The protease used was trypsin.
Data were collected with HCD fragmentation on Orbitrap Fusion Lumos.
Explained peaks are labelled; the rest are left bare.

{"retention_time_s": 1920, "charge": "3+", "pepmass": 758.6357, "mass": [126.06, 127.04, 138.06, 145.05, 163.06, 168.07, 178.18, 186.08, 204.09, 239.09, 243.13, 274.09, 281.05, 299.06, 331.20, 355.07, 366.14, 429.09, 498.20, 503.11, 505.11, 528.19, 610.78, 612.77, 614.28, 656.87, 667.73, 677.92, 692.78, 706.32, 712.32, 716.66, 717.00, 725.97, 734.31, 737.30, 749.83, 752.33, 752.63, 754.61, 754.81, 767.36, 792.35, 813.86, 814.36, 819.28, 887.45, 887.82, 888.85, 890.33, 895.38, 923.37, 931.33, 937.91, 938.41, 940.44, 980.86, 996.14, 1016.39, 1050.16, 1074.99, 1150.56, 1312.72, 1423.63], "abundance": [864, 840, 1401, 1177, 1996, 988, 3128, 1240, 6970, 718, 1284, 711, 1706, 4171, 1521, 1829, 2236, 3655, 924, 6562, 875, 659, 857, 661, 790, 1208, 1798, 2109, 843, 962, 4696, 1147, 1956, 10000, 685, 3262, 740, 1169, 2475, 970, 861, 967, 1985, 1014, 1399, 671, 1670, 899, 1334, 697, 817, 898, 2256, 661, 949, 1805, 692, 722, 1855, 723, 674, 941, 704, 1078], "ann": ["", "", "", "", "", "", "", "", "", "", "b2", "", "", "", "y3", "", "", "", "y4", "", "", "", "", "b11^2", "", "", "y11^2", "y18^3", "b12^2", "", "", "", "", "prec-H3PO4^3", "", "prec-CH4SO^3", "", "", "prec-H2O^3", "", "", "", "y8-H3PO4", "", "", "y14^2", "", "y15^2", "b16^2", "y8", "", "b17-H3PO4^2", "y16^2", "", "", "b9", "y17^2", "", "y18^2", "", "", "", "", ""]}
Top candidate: LEAVSHTSDM[Oxidation]HC[Carbamidomethyl]GYGDS[Phospho]PSK
Chance of being right: 95%
Theoretical neutral mass: 2272.8766 Da
Matched intensity: 35%
Precursor neutral mass: 2272.885 Da
Stretches of unproven order: L1-E2, T7-D9, M10-H11, G13-D16, P18-K20